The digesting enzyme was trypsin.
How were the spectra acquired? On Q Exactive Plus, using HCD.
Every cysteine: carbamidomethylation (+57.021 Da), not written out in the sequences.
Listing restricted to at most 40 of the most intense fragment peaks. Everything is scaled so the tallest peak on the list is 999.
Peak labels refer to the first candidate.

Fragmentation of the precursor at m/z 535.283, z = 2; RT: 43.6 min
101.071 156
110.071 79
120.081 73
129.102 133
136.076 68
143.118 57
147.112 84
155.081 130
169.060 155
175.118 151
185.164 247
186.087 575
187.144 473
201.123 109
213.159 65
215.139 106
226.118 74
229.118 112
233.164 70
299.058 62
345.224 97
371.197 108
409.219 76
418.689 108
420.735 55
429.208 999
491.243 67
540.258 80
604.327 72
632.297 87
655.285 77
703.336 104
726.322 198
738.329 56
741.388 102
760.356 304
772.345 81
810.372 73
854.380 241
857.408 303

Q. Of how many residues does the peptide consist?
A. 11 residues long.

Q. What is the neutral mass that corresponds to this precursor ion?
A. With 1.00728 as the proton mass, (m/z − 1.00728) × 2 = 1068.551 Da.

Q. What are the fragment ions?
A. 175.118 y1; 345.224 y3; 632.297 y6; 703.336 y7; 760.356 y8; 857.408 y9; 429.208 y9^2; 213.159 b2; 185.164 a2; 186.087 internal-GAG; 226.118 internal-PGA

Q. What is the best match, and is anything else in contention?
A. VIPGAGDDIGR
Confidence: almost certain

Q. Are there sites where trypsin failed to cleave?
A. None present.